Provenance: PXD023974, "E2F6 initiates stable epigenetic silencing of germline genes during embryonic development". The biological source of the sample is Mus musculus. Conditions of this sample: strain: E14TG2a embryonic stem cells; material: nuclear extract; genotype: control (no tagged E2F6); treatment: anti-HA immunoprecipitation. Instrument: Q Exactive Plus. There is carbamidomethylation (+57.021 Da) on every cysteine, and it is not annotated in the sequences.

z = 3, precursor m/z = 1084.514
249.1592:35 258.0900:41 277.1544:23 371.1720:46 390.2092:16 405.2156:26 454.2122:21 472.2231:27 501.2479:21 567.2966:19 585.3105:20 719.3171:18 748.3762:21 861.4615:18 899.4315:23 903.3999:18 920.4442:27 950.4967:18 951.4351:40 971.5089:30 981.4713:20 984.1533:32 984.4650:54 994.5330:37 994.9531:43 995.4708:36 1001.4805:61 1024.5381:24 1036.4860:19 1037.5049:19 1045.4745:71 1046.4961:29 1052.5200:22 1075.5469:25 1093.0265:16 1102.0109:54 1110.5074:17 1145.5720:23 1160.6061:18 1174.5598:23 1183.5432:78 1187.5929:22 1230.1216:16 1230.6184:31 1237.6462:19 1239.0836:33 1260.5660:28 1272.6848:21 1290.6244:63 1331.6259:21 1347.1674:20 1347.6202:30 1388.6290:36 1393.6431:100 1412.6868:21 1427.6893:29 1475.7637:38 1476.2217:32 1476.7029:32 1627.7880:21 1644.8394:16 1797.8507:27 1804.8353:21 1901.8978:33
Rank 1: no peptide assigned